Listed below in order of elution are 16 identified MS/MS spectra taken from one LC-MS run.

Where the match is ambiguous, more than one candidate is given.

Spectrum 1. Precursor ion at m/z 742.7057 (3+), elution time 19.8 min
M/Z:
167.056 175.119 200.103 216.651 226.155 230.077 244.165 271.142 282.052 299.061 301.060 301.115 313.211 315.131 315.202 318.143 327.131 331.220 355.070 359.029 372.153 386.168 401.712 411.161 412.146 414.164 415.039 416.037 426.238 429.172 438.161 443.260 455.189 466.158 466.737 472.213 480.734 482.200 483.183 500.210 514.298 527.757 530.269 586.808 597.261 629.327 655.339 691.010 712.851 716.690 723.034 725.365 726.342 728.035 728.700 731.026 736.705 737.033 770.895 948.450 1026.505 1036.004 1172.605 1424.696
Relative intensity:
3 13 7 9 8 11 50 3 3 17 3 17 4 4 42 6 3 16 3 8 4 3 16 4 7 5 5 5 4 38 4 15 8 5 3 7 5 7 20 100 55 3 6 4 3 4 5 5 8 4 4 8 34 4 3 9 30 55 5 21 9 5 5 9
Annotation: 175.12 -> y1 | 331.22 -> y2 | 401.71 -> y6^2 | 527.76 -> y8^2 | 770.90 -> y12^2 | 480.73 -> b8^2 | 530.27 -> b9^2 | 1172.61 -> b10 | 586.81 -> b10^2 | 655.34 -> b11^2 | 1424.70 -> b12 | 712.85 -> b12^2 | 948.45 -> b16^2 | 1026.51 -> b17^2 | 313.21 -> y2-H2O | 472.21 -> b8-NH3^2 | 736.71 -> parent-H2O^3 | 737.03 -> parent-NH3^3
Hits:
* GTFSHRHHVLHDQEVDRR [90%]

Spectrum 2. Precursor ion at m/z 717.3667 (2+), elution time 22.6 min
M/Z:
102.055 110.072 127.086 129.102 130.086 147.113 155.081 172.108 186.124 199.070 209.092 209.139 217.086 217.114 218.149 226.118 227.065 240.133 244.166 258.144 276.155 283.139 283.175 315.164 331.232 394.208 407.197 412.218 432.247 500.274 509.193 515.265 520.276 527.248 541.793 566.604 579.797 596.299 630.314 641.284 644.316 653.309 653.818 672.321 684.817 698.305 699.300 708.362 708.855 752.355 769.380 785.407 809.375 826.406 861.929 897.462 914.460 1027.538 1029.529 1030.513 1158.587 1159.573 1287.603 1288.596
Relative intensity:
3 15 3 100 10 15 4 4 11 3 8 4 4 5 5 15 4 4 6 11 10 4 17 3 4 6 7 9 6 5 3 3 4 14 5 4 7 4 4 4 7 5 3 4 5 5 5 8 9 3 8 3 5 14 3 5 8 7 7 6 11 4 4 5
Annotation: 147.11 -> y1 | 276.16 -> y2 | 407.20 -> y3 | 520.28 -> y4 | 596.30 -> y9^2 | 785.41 -> b6 | 914.46 -> b7 | 1027.54 -> b8 | 1158.59 -> b9 | 579.80 -> b9^2 | 1287.60 -> b10 | 644.32 -> b10^2 | 129.10 -> y1-H2O | 130.09 -> y1-NH3 | 258.14 -> y2-H2O | 708.36 -> parent-H2O^2 | 708.86 -> parent-NH3^2 | 500.27 -> KEEL internal | 102.06 -> Imm-E | 1288.60 -> b10+i
Hits:
* IEREKEELMEK [99%]

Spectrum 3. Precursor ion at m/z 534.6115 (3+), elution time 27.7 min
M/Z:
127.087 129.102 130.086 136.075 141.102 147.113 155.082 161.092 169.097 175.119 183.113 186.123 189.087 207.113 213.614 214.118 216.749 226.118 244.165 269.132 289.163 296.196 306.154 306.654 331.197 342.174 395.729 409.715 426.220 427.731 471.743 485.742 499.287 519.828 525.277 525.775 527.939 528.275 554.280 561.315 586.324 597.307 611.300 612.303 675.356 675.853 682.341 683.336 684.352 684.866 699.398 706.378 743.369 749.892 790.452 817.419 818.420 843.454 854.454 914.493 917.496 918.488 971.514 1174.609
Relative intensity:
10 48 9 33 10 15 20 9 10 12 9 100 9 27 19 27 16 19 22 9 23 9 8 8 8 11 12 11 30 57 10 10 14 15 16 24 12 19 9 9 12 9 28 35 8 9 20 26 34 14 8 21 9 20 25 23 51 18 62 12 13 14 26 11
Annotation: 147.11 -> y1 | 684.35 -> y11^2 | 818.42 -> b7 | 409.72 -> b7^2 | 129.10 -> y1-H2O | 130.09 -> y1-NH3 | 675.36 -> y11-H2O^2 | 675.85 -> y11-NH3^2 | 207.11 -> a2 | 136.08 -> Imm-Y
Hits:
* AYQDRLAYLHSHK [90%]

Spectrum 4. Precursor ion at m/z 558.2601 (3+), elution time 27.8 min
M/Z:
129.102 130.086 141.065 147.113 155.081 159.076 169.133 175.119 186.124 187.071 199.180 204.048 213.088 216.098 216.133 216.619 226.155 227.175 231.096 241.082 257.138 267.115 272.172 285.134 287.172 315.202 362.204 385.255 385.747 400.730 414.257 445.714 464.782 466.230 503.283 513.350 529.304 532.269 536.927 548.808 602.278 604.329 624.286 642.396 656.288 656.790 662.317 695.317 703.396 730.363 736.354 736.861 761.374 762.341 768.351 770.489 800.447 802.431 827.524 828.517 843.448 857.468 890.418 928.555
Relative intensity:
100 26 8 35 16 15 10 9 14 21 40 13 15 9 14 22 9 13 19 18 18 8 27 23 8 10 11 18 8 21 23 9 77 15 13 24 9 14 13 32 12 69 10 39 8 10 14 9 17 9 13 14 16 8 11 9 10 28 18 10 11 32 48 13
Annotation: 147.11 -> y1 | 362.20 -> y3 | 768.35 -> y12^2 | 285.13 -> b2 | 602.28 -> b5 | 656.29 -> b10^2 | 129.10 -> y1-H2O | 130.09 -> y1-NH3 | 736.35 -> y12-CH4SO^2 | 257.14 -> a2 | 536.93 -> parent-CH4SO^3 | 656.79 -> b10^2+i | 736.86 -> y12-CH4SO^2+i
Hits:
* HFGM[Oxidation]LHRWDDSQK [90%]
Another precursor seems to contribute: EEGPVTEQVK (2+, m/z 558.28): 503.28 -> y4 | 604.33 -> y5 | 703.40 -> y6 | 800.45 -> y7 | 857.47 -> y8

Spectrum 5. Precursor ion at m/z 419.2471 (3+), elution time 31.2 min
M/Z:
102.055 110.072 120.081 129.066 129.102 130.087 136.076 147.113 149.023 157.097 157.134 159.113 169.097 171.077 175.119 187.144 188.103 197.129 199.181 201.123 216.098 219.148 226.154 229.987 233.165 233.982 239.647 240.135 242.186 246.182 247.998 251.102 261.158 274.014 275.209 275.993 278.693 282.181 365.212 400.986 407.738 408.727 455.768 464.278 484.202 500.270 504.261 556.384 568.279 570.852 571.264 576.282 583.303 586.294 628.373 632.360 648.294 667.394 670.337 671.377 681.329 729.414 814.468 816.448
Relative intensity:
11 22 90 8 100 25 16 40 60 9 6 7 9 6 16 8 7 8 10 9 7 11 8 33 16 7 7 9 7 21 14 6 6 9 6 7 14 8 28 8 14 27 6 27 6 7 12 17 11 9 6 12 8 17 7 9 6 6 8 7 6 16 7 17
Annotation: 147.11 -> y1 | 261.16 -> y2 | 667.39 -> y5 | 814.47 -> y6 | 407.74 -> y6^2 | 464.28 -> y7^2 | 216.10 -> b2 | 129.10 -> y1-H2O | 130.09 -> y1-NH3 | 455.77 -> y7-NH3^2 | 188.10 -> a2 | 110.07 -> Imm-H | 120.08 -> Imm-F
Hits:
* NTILFLRHNK [99%]
Another precursor seems to contribute: IKEENFVSPKEEVK (4+, m/z 419.73): 242.19 -> b2 | 246.18 -> y2 | 500.27 -> b4 | 632.36 -> y5 | 729.41 -> y6 | 816.45 -> y7

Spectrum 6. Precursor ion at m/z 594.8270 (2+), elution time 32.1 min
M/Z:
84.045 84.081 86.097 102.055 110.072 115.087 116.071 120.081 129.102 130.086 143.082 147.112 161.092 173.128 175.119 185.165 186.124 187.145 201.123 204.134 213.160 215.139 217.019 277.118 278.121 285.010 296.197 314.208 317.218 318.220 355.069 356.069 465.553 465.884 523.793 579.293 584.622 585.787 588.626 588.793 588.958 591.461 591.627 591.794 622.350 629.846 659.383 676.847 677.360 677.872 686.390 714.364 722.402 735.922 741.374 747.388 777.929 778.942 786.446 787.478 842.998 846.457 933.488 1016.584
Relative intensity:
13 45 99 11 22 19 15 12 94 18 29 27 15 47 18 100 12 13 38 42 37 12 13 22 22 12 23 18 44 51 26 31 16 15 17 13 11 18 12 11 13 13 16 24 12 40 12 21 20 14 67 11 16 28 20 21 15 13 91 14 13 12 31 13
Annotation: 147.11 -> y1 | 747.39 -> y6 | 846.46 -> y7 | 933.49 -> y8 | 523.79 -> y9^2 | 143.08 -> b2 | 129.10 -> y1-H2O | 130.09 -> y1-NH3 | 115.09 -> a2 | 84.05 -> Imm-E-H2O | 84.08 -> Imm-K-NH3 | 86.10 -> Imm-L/I | 102.06 -> Imm-E
Hits:
* AALSVDEVEKK [99%]
Another precursor seems to contribute: VLTVINQTQKENLRK (3+, m/z 595.35): 213.16 -> b2 | 314.21 -> b3 | 659.38 -> y5 | 787.48 -> y6 | 1016.58 -> y8

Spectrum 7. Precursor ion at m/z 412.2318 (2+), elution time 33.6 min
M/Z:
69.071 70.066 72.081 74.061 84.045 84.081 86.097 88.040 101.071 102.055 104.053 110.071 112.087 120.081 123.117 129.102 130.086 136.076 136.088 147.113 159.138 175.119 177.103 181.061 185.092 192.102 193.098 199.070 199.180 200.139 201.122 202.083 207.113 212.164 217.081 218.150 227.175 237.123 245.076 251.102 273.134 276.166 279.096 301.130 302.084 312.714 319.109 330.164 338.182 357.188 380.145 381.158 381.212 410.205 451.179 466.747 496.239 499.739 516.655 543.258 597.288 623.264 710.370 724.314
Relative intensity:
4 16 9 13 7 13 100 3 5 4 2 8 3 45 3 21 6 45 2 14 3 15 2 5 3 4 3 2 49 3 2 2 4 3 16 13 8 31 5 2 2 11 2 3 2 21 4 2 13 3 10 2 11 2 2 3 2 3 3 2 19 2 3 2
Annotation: 147.11 -> y1 | 218.15 -> y2 | 381.21 -> y3 | 496.24 -> y4 | 597.29 -> y5 | 710.37 -> y6 | 227.18 -> b2 | 129.10 -> y1-H2O | 130.09 -> y1-NH3 | 200.14 -> y2-H2O | 201.12 -> y2-NH3 | 199.18 -> a2 | 199.07 -> TD-H2O internal | 217.08 -> TD internal | 251.10 -> DY-CO internal | 279.10 -> DY internal | 330.16 -> ITD internal | 380.15 -> TDY internal | 451.18 -> TDYA internal | 74.06 -> Imm-T | 84.08 -> Imm-K-NH3 | 86.10 -> Imm-L/I | 88.04 -> Imm-D | 136.08 -> Imm-Y
Hits:
* IITDYAK [99%]

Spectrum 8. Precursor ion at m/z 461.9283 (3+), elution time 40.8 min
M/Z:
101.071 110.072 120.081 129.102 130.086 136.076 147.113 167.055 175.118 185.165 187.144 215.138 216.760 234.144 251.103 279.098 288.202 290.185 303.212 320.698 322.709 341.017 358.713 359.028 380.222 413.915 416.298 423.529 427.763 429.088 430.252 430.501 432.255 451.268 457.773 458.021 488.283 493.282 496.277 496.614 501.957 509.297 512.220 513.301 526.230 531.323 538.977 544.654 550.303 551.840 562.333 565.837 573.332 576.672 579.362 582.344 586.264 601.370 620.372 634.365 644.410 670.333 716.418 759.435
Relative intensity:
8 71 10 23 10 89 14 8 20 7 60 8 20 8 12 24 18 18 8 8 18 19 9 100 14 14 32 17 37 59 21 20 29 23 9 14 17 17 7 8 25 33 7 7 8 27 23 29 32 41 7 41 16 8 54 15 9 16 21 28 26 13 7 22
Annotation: 175.12 -> y1 | 288.20 -> y2 | 488.28 -> y4 | 601.37 -> y5 | 550.30 -> y9^2 | 670.33 -> b5 | 101.07 -> Imm-Q
Hits:
* RQQQELIAELR [90%]

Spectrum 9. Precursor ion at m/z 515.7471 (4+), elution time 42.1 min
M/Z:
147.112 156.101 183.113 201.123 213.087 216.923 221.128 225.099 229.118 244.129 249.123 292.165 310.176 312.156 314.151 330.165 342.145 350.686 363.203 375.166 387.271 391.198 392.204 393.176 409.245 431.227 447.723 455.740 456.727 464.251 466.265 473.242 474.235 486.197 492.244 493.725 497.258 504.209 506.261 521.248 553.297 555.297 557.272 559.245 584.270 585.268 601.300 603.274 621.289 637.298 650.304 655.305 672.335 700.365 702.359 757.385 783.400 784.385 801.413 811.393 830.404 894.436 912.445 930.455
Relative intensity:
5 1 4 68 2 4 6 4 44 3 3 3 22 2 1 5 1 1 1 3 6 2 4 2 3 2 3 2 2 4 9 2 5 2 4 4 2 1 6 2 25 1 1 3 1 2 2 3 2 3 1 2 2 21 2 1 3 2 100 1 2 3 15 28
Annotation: 147.11 -> y1 | 310.18 -> y2 | 473.24 -> y3 | 601.30 -> y4 | 672.34 -> y5 | 830.40 -> y7 | 225.10 -> b2 | 493.73 -> b9^2 | 559.25 -> b10^2 | 584.27 -> b16^3 | 292.17 -> y2-H2O | 655.31 -> y5-NH3 | 557.27 -> y10-H2O^2 | 650.30 -> b12-H2O^2
Hits:
* SHSGEFRQGMISAAQYYK [90%]
Another precursor seems to contribute: VETFSGVYK (2+, m/z 515.27): 229.12 -> b2 | 330.17 -> b3 | 409.25 -> y3 | 466.27 -> y4 | 553.30 -> y5 | 621.29 -> b6 | 700.37 -> y6 | 801.41 -> y7 | 930.46 -> y8

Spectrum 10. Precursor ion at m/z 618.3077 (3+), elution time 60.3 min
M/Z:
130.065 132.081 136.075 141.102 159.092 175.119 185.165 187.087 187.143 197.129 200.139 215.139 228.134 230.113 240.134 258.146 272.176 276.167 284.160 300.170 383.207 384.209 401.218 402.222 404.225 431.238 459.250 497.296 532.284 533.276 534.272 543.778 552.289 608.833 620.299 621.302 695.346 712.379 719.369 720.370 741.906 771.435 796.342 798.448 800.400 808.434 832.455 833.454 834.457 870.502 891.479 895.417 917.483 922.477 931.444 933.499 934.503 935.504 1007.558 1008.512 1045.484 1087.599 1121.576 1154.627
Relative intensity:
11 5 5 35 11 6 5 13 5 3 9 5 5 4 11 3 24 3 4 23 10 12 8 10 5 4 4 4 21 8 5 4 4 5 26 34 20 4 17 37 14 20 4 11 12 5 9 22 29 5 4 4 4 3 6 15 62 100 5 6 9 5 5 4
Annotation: 175.12 -> y1 | 431.24 -> y3 | 532.28 -> y4 | 695.35 -> y5 | 808.43 -> y6 | 922.48 -> y7 | 800.40 -> b7 | 931.44 -> b8 | 1045.48 -> b9 | 136.08 -> Imm-Y
Hits:
* NGFRPLDMNLYTQQR [90%]
Another precursor seems to contribute: LWTLVSEQTR (2+, m/z 616.84): 276.17 -> y2 | 300.17 -> b2 | 401.22 -> b3 | 404.23 -> y3 | 620.30 -> y5 | 719.37 -> y6 | 832.46 -> y7 | 933.50 -> y8

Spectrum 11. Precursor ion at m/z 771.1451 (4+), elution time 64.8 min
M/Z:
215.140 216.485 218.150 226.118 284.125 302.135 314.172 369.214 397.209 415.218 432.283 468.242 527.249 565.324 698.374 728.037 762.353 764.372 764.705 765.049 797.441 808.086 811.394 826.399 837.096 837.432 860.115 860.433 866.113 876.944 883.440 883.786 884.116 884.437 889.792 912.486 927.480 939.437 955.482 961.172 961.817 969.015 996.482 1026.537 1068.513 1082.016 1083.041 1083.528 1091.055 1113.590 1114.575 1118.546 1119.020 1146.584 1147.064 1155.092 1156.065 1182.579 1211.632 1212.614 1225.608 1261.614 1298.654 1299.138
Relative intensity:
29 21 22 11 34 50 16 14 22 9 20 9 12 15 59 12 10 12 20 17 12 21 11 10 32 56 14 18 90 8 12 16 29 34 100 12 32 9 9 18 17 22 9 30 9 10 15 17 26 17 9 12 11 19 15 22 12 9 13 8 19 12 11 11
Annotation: 218.15 -> y2 | 432.28 -> y4 | 565.32 -> y10^2 | 876.94 -> y15^2 | 912.49 -> y16^2 | 969.02 -> y17^2 | 1026.54 -> y18^2 | 1091.06 -> y19^2 | 1155.09 -> y20^2 | 1211.63 -> y21^2 | 808.09 -> y21^3 | 837.10 -> y22^3 | 1298.65 -> y23^2 | 866.11 -> y23^3 | 889.79 -> y24^3 | 927.48 -> y25^3 | 961.17 -> y26^3 | 302.14 -> b3 | 415.22 -> b4 | 884.12 -> b24^3 | 955.48 -> b26^3 | 1146.58 -> y20-NH3^2 | 284.13 -> b3-H2O | 397.21 -> b4-H2O | 468.24 -> b5-H2O | 883.44 -> b9-H2O | 884.44 -> b9-NH3 | 215.14 -> TL internal | 837.43 -> y22^3+i
Hits:
* AETLASSLQEDLAHTRNDANRLQDTIAK [99%]

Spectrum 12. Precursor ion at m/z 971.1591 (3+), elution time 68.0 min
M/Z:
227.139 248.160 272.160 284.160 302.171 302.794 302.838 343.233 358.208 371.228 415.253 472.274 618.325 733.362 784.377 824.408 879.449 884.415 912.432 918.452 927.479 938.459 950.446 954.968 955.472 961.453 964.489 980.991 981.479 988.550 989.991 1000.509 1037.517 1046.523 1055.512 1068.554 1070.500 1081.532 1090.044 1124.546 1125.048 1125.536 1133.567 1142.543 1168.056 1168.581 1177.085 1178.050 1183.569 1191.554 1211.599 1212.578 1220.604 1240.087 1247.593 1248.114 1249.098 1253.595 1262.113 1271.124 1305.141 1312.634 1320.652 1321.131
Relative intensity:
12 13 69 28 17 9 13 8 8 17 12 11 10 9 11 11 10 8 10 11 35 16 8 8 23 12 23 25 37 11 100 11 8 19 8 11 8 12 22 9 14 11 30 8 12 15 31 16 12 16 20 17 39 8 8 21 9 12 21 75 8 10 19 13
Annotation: 618.33 -> y5 | 824.41 -> y14^2 | 989.99 -> y17^2 | 1046.52 -> y18^2 | 1133.57 -> y20^2 | 1177.09 -> y21^2 | 1220.60 -> y22^2 | 1271.12 -> y23^2 | 1320.65 -> y24^2 | 272.16 -> b3 | 371.23 -> b4 | 472.27 -> b5 | 733.36 -> b8 | 1090.04 -> b21^2 | 980.99 -> y17-H2O^2 | 981.48 -> y17-NH3^2 | 1037.52 -> y18-H2O^2 | 1124.55 -> y20-H2O^2 | 1125.05 -> y20-NH3^2 | 1168.06 -> y21-H2O^2 | 1168.58 -> y21-NH3^2 | 1211.60 -> y22-H2O^2 | 1262.11 -> y23-H2O^2 | 1081.53 -> b21-NH3^2 | 343.23 -> a4 | 284.16 -> STL-H2O internal | 302.17 -> STL internal
Hits:
* SALVTSSSSLPSFPSTLSWSRDESARR [90%]

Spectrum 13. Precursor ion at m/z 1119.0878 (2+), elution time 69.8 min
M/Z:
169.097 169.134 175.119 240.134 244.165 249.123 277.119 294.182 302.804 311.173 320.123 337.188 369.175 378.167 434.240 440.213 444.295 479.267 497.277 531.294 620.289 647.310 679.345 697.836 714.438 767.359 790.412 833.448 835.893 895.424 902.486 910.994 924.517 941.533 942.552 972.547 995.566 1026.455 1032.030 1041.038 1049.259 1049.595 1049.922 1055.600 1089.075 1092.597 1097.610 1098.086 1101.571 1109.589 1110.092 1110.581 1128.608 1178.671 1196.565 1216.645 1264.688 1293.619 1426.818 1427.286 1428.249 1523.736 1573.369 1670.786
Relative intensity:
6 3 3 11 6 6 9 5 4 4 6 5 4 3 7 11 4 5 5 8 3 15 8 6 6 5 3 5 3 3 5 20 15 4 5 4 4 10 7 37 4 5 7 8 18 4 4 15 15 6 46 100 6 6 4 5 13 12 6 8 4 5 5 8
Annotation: 175.12 -> y1 | 444.30 -> y4 | 714.44 -> y6 | 942.55 -> y8 | 1128.61 -> y10 | 910.99 -> y15^2 | 833.45 -> b7 | 1523.74 -> b13 | 1032.03 -> b18^2 | 902.49 -> y15-NH3^2 | 1110.09 -> parent-H2O^2 | 1110.58 -> parent-NH3^2
Hits:
* STLDFIRFEGEVENRGLVR [90%]

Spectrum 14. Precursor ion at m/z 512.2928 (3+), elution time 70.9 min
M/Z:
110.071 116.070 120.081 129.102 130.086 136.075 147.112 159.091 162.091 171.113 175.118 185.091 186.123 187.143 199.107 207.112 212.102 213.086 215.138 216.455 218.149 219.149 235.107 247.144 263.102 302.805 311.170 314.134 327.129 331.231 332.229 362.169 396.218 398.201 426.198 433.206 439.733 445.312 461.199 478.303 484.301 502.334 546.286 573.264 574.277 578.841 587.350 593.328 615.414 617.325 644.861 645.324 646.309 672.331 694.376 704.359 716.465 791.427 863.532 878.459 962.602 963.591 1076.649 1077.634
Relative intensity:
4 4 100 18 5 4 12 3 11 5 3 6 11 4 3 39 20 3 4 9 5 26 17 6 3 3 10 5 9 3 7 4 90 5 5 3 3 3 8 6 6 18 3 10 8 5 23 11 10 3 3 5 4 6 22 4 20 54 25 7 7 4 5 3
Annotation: 147.11 -> y1 | 332.23 -> y3 | 445.31 -> y4 | 502.33 -> y5 | 615.41 -> y6 | 716.47 -> y7 | 863.53 -> y8 | 962.60 -> y9 | 1076.65 -> y10 | 587.35 -> y11^2 | 644.86 -> y12^2 | 247.14 -> b2 | 362.17 -> b3 | 573.26 -> b5 | 672.33 -> b6 | 129.10 -> y1-H2O | 130.09 -> y1-NH3 | 578.84 -> y11-NH3^2 | 219.15 -> a2 | 311.17 -> PNV internal | 327.13 -> DPN internal | 426.20 -> DPNV internal | 120.08 -> Imm-F
Hits:
* VFDPNVFTIGLGKK [99%]
Another precursor seems to contribute: FSPTDFLAK (2+, m/z 513.27): 218.15 -> y2 | 235.11 -> b2 | 331.23 -> y3 | 433.21 -> b4 | 478.30 -> y4 | 593.33 -> y5 | 694.38 -> y6 | 791.43 -> y7 | 878.46 -> y8

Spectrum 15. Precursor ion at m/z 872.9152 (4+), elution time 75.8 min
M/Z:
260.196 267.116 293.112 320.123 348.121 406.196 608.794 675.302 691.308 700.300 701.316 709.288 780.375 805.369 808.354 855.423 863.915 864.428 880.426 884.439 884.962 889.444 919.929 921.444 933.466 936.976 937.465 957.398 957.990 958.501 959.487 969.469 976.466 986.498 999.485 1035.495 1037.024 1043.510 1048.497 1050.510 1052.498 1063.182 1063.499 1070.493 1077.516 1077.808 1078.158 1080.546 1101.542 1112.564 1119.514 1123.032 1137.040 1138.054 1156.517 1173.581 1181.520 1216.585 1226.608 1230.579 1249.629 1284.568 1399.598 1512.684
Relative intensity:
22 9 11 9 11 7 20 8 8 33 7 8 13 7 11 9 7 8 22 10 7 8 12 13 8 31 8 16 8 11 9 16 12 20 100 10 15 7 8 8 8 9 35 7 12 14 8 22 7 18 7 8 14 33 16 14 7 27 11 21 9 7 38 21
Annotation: 260.20 -> y2 | 805.37 -> y6 | 933.47 -> y7 | 1048.50 -> y8 | 1119.51 -> y9 | 1216.59 -> y10 | 608.79 -> y10^2 | 406.20 -> y10^3 | 700.30 -> b6 | 919.93 -> b15^2 | 969.47 -> b16^2 | 1063.50 -> b18^2 | 1137.04 -> b19^2 | 1101.54 -> y9-H2O | 780.38 -> b13-H2O^2
Hits:
* TSNPYHHDQLDRIFNVMGFPADKDWEDIK [90%]

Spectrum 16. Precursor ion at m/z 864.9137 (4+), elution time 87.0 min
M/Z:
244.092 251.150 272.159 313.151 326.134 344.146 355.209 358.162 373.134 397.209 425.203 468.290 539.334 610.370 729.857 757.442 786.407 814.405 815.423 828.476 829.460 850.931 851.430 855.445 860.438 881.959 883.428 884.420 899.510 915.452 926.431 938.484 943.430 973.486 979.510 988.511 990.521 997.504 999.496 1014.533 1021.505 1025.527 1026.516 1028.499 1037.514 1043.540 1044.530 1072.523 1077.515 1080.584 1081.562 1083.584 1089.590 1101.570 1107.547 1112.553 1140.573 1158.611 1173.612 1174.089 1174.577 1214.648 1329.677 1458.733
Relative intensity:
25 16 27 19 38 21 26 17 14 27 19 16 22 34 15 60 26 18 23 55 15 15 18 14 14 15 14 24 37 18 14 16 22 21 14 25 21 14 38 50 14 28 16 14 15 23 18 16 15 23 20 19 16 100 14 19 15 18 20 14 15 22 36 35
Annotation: 355.21 -> y3 | 468.29 -> y4 | 539.33 -> y5 | 610.37 -> y6 | 757.44 -> y7 | 828.48 -> y8 | 899.51 -> y9 | 1014.53 -> y10 | 1101.57 -> y11 | 1214.65 -> y12 | 1329.68 -> y13 | 1458.73 -> y14 | 729.86 -> y14^2 | 786.41 -> y15^2 | 850.93 -> y16^2 | 915.45 -> y17^2 | 344.15 -> b3 | 1043.54 -> b10 | 1140.57 -> b11 | 943.43 -> b17^2 | 997.50 -> y10-NH3 | 1028.50 -> y19-NH3^2 | 326.13 -> b3-H2O | 425.20 -> b4-H2O | 938.48 -> b9-H2O | 1025.53 -> b10-H2O | 1026.52 -> b10-NH3 | 244.09 -> EN internal | 251.15 -> LH internal | 358.16 -> IED internal | 373.13 -> EEN internal | 851.43 -> y16^2+i
Hits:
* EVDVQSLKGSPDEENEEIEDLSDAAFAALHAK [99%]

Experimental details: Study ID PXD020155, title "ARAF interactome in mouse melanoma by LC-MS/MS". The biological source of the sample is Mus musculus. Sample details: strain: NRAS-mutated mouse melanoma cells; material: cultured melanoma cells; medium: HAM F-12 with 10% fetal bovine serum; extract: anti-ARAF immunoprecipitation, on-bead tryptic digest. enzyme=trypsin. Spectra from Q Exactive HF-X, fragmentation method HCD.